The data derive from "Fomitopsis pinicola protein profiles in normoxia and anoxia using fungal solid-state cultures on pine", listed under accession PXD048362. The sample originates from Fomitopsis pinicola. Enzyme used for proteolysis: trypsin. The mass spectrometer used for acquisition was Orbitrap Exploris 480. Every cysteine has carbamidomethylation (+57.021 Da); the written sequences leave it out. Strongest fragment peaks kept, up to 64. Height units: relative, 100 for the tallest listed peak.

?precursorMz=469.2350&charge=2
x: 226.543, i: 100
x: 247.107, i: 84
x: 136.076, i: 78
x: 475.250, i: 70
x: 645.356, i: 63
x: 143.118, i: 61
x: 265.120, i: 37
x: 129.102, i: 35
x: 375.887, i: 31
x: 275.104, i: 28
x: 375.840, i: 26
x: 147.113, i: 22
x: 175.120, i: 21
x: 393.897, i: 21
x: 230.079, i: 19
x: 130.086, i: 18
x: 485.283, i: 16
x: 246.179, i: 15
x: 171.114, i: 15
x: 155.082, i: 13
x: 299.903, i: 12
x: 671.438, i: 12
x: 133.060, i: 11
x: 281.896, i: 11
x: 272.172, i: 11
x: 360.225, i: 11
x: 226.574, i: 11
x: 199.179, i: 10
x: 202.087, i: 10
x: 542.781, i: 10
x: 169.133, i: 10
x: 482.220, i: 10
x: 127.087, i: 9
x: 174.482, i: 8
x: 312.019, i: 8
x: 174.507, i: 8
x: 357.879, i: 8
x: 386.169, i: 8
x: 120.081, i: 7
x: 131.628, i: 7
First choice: EYGIDNVK, probability 0.99
Calculated monoisotopic mass: 936.4553 Da
Explained intensity: 39%
Protein match: Coronin (FOMPIDRAFT_1026006, S8DUH9)
Position in protein: 21-28
Observed mass: 936.455 Da
Peak assignments: 129.102 y1-H2O | 130.086 y1-NH3 | 136.076 Imm-Y | 147.113 y1 | 246.179 y2 | 265.120 a2 | 275.104 b2-H2O | 360.225 y3 | 475.250 y4 | 645.356 y6